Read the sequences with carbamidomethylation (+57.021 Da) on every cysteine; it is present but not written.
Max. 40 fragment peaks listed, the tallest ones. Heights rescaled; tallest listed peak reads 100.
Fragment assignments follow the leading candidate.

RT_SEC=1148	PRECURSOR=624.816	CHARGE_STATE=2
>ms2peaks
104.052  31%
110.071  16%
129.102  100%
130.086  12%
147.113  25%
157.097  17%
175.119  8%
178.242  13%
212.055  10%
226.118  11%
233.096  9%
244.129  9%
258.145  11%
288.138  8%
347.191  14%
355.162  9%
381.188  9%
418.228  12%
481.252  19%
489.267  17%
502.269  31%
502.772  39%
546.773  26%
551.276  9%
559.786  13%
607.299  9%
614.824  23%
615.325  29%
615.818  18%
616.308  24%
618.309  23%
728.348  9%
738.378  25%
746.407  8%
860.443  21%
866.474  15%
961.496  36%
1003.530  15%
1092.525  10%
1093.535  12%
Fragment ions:
147.113,y1
347.191,y3
418.228,y4
489.267,y5
618.309,y6
746.407,y7
860.443,y8
961.496,y9
481.252,y9++
1092.525,y10
546.773,y10++
157.097,b2
288.138,b3
130.086,y1-NH3
258.145,y2-H2O
129.102,a2
615.818,precursor-H2O++
616.308,precursor-NH3++
233.096,internal MT
104.052,imm(M)
1093.535,y10 isotope
Potential peptides: {"GVMTNKEAAAEK": 0.99}
Modifications: none | Elemental formula: C51H89N15O19S | Intensity explained: 60% | Order not fixed by the main ion series: G1-V2, A10-E11

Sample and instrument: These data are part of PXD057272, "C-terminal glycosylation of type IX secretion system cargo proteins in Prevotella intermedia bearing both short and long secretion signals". Sampled organism(s): Prevotella intermedia ATCC 25611 = DSM 20706. Experimental condition: strain: ATCC 25611; medium: brain-heart infusion and tryptic soy broth with hemin, vitamin K and cysteine; time: 24 h growth. The protease used was trypsin. Run on Orbitrap Fusion Lumos.